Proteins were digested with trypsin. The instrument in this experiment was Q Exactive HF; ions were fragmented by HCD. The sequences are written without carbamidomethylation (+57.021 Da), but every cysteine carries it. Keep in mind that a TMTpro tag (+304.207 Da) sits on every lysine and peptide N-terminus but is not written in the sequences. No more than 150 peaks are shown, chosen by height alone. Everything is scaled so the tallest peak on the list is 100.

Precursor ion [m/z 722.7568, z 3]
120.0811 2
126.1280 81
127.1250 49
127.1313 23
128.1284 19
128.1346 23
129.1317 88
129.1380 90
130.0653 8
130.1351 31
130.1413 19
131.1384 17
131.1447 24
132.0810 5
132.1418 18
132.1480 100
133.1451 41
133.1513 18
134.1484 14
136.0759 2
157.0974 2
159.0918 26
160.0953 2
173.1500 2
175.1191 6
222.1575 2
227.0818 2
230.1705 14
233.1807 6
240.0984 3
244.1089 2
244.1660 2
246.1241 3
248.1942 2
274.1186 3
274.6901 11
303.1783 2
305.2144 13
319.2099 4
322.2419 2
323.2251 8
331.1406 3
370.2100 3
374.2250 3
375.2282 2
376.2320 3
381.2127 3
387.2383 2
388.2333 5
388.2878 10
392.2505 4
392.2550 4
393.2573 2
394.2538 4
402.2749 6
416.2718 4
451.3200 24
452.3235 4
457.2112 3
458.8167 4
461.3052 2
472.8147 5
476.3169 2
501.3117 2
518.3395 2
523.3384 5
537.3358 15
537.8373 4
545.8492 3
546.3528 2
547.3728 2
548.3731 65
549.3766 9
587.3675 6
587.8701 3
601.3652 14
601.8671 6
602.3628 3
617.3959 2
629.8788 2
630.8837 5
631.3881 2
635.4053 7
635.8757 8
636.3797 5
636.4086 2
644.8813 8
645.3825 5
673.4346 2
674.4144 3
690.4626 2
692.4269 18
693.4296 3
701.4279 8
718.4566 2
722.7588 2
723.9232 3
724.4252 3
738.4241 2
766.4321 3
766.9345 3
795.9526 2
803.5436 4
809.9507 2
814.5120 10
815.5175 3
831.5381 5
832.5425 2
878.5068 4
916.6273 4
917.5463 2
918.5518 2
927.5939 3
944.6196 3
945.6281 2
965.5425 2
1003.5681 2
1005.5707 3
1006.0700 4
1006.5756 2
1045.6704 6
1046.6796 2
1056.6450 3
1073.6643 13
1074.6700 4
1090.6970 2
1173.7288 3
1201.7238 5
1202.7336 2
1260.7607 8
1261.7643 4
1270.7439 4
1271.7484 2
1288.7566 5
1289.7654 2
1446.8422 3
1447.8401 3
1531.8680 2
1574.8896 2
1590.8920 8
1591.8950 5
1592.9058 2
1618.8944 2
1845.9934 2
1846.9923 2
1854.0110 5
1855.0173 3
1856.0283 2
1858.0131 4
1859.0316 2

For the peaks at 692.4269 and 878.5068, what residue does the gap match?
The difference is 186.0799, which corresponds to tryptophan (W), residue mass 186.0793.

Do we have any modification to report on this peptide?
No.

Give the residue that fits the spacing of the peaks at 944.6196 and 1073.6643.
Spacing 129.0447 -> glutamate (E), residue mass 129.0426.

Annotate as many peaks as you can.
[(451.3200, "y1"), (548.3731, "y2"), (274.6901, "y2(2+)"), (635.4053, "y3"), (692.4269, "y4"), (878.5068, "y5"), (965.5425, "y6"), (518.3395, "b2"), (718.4566, "b4"), (831.5381, "b5"), (416.2718, "b5(2+)"), (944.6196, "b6"), (472.8147, "b6(2+)"), (1073.6643, "b7"), (537.3358, "b7(2+)"), (1201.7238, "b8"), (601.3652, "b8(2+)"), (1288.7566, "b9"), (644.8813, "b9(2+)"), (1531.8680, "b11"), (766.4321, "b11(2+)"), (1618.8944, "b12"), (809.9507, "b12(2+)"), (617.3959, "y3-18"), (674.4144, "y4-18"), (501.3117, "b2-17"), (701.4279, "b4-17"), (814.5120, "b5-17"), (927.5939, "b6-17"), (1056.6450, "b7-17"), (1270.7439, "b9-18"), (635.8757, "b9-18(2+)"), (690.4626, "a4"), (803.5436, "a5"), (916.6273, "a6"), (1045.6704, "a7"), (1173.7288, "a8"), (1260.7607, "a9"), (1590.8920, "a12"), (722.7588, "p(3+)"), (244.1089, "WG internal"), (246.1241, "SW-28 internal"), (274.1186, "SW internal"), (331.1406, "SWG internal"), (159.0918, "W immonium"), (305.2144, "intact tag"), (126.1280, "reporter ion"), (127.1250, "reporter ion"), (127.1313, "reporter ion"), (128.1284, "reporter ion"), (128.1346, "reporter ion"), (129.1317, "reporter ion"), (129.1380, "reporter ion"), (130.1351, "reporter ion"), (130.1413, "reporter ion"), (131.1384, "reporter ion"), (131.1447, "reporter ion"), (132.1418, "reporter ion"), (132.1480, "reporter ion"), (133.1451, "reporter ion"), (133.1513, "reporter ion"), (134.1484, "reporter ion"), (160.0953, "W immonium isotope"), (452.3235, "y1 isotope"), (537.8373, "b7(2+) isotope"), (549.3766, "y2 isotope"), (601.8671, "b8(2+) isotope"), (636.3797, "b9-18(2+) isotope"), (636.4086, "y3 isotope"), (645.3825, "b9(2+) isotope"), (693.4296, "y4 isotope"), (766.9345, "b11(2+) isotope"), (815.5175, "b5-17 isotope"), (832.5425, "b5 isotope"), (945.6281, "b6 isotope"), (1046.6796, "a7 isotope"), (1074.6700, "b7 isotope"), (1202.7336, "b8 isotope"), (1261.7643, "a9 isotope"), (1271.7484, "b9-18 isotope"), (1289.7654, "b9 isotope"), (1591.8950, "a12 isotope"), (1592.9058, "a12 2nd isotope")]

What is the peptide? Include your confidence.
GRTVIIEQSWGSPK 0.99

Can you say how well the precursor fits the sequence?
The calculated value is m/z 722.7557, and the resulting error is +1.5 ppm.